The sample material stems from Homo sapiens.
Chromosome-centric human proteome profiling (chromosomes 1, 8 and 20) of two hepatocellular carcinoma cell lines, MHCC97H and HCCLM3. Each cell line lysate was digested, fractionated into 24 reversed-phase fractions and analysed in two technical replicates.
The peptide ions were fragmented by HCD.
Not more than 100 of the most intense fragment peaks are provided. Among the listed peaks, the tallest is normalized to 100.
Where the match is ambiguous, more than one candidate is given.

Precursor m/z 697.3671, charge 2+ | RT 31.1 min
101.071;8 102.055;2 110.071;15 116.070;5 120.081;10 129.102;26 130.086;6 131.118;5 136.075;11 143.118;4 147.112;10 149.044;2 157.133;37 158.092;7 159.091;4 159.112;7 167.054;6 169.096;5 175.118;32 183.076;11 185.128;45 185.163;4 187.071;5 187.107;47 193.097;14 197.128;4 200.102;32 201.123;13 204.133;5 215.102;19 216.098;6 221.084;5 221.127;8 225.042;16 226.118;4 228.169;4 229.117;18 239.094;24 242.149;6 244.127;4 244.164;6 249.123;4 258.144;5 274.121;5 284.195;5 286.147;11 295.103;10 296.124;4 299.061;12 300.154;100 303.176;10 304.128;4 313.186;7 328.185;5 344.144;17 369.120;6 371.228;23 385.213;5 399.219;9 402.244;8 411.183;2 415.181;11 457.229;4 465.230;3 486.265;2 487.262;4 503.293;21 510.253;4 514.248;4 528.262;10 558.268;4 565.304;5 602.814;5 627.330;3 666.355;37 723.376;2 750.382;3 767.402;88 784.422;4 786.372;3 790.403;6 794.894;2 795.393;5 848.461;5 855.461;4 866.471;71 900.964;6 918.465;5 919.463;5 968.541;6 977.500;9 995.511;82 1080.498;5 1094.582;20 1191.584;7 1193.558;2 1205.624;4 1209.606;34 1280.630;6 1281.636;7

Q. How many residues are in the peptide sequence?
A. Peptide length = 12 residues.

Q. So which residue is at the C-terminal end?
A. The residue is arginine (R).

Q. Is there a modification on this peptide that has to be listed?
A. Modifications to report: none.

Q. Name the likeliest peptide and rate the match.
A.
1. LADVEVTYTVQR, near certain

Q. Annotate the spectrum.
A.
300.154	b3
767.402	y6
995.511	y8
866.471	y7
187.107	internal DV-CO
185.128	b2
157.133	a2
666.355	y5
1209.606	y10
175.118	y1
371.228	a4
503.293	y4
1094.582	y9
215.102	internal DV
229.117	internal VE
344.144	internal DVE
201.123	internal VT
286.147	y2-NH3
415.181	internal ADVE
136.075	imm. Y
528.262	b5
303.176	y2
399.219	b4
977.500	y8-H2O
101.071	imm. Q
402.244	y3
158.092	y1-NH3
328.185	internal VEV
187.071	internal AD
848.461	y7-H2O
510.253	b5-H2O
465.230	internal VTYT
627.330	b6
750.382	y6-NH3
486.265	y4-NH3
102.055	imm. E

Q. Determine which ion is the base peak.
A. The identity of the m/z 300.154 peak is b3: the first 3 residues (LAD), charge 1+.

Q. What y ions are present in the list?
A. y1, y2, y3, y4, y5, y6, y7, y8, y9 and y10.

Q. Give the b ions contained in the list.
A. b2, b3, b4, b5 and b6.